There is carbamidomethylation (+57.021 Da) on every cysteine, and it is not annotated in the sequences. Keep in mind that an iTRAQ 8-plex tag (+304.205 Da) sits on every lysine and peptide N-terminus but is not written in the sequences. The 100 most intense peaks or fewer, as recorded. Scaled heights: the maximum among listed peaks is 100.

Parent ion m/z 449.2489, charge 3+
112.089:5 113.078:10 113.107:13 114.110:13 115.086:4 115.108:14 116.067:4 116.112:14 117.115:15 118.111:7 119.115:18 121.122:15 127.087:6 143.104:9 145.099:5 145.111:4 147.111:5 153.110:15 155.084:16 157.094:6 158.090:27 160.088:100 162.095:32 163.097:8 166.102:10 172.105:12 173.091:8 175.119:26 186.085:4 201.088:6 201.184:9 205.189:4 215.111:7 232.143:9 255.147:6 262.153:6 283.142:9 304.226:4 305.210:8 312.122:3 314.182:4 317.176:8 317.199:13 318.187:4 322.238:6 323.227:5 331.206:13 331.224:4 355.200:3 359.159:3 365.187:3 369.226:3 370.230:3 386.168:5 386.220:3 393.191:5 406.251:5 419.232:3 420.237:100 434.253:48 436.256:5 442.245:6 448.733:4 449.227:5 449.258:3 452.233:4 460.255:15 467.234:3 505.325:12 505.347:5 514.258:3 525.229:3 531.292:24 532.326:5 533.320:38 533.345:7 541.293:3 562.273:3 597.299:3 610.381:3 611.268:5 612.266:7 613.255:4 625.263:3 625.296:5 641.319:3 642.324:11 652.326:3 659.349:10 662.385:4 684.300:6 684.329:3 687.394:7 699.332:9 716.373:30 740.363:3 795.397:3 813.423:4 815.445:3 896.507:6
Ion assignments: 113.107 is reporter, 114.110 is reporter, 115.108 is reporter, 116.112 is reporter, 117.115 is reporter, 118.111 is reporter, 119.115 is reporter, 121.122 is reporter, 158.090 is y(1)-NH3, 175.119 is y(1), 215.111 is y(2)-NH3, 232.143 is y(2), 283.142 is int(PGQ), 314.182 is y(3)-NH3, 331.206 is y(3), 386.168 is int(GQAE), 420.237 is b(1), 442.245 is y(4)-H2O, 460.255 is y(4), 505.325 is a(2), 514.258 is y(5)-NH3, 531.292 is y(5), 533.320 is b(2), 642.324 is y(6)-NH3, 659.349 is y(6), 687.394 is b(4), 699.332 is y(7)-NH3, 716.373 is y(7), 795.397 is y(8)-H2O, 813.423 is y(8), 815.445 is b(5)
Assignment: DLPGQAEVGR, probability 99%
Mods: only the fixed ones; Formula: C50[13C]7H96N17[15N]O19; Precursor mass error: -4.1 ppm; Cleavages seen: 9 of 9; Protein: 182 kDa tankyrase-1-binding protein (Tnks1bp1, P58871); Residues: 1230-1239; Species: Mus musculus; Observed mass: 1344.725 Da; Stretches of unproven order: none

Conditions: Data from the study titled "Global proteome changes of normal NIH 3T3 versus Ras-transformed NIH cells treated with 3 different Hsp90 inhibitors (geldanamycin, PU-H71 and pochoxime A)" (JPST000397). In terms of species, the sample is from Mus musculus. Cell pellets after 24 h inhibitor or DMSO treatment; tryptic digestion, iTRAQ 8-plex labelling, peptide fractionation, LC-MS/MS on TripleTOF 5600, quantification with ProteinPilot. Conditions of this sample: material: cultured fibroblast cells; time: 24 h treatment; medium: DMEM with 10% fetal bovine serum; mixed in run: normal NIH-3T3 and Ras-transformed NIH-3T3 cells treated with vehicle (DMSO), geldanamycin, PU-H71 or pochoxime A. Digestion of the proteins employed trypsin. Instrument | TripleTOF 5600.